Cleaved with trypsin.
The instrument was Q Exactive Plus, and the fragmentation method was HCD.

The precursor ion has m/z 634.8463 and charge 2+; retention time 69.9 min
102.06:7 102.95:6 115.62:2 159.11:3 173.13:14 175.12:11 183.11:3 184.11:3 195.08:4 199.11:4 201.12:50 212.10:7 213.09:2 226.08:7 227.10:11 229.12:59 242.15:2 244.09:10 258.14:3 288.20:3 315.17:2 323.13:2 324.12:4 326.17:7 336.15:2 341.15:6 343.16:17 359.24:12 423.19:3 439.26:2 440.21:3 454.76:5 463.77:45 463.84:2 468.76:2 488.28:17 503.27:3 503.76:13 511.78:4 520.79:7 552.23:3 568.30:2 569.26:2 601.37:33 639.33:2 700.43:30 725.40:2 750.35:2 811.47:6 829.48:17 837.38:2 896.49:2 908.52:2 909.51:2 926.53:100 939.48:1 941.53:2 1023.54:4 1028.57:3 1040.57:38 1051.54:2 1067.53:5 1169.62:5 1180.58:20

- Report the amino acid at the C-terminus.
  Arginine (R).

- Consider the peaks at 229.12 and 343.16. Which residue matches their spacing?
  The gap amounts to 114.04; the matching residue is asparagine (N) at residue mass 114.04.

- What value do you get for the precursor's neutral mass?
  1267.678 Da; that is (m/z − 1.00728) times 2.

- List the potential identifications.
  VENPEVLEAIR (confident)

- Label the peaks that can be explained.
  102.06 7 imm. E
102.95 6 unassigned
115.62 2 unassigned
159.11 3 unassigned
173.13 14 unassigned
175.12 11 y1
183.11 3 unassigned
184.11 3 int NP-CO
195.08 4 unassigned
199.11 4 int PE-CO
201.12 50 a2
212.10 7 int NP
213.09 2 unassigned
226.08 7 int EN-H2O
227.10 11 int PE
229.12 59 b2
242.15 2 unassigned
244.09 10 int EN
258.14 3 unassigned
288.20 3 y2
315.17 2 a3
323.13 2 int ENP-H2O
324.12 4 unassigned
326.17 7 int PEV
336.15 2 unassigned
341.15 6 int ENP
343.16 17 b3
359.24 12 y3
423.19 3 b4-NH3
439.26 2 int PEVL
440.21 3 b4
454.76 5 y8-H2O++
463.77 45 y8++
463.84 2 unassigned
468.76 2 unassigned
488.28 17 y4
503.27 3 unassigned
503.76 13 unassigned
511.78 4 y9-H2O++
520.79 7 y9++
552.23 3 b5-NH3
568.30 2 int PEVLE
569.26 2 b5
601.37 33 y5
639.33 2 int PEVLEA
700.43 30 y6
725.40 2 unassigned
750.35 2 unassigned
811.47 6 y7-H2O
829.48 17 y7
837.38 2 unassigned
896.49 2 unassigned
908.52 2 y8-H2O
909.51 2 y8-NH3
926.53 100 y8
939.48 1 unassigned
941.53 2 unassigned
1023.54 4 y9-NH3
1028.57 3 unassigned
1040.57 38 y9
1051.54 2 unassigned
1067.53 5 unassigned
1169.62 5 y10
1180.58 20 unassigned

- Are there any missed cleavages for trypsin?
  No missed sites.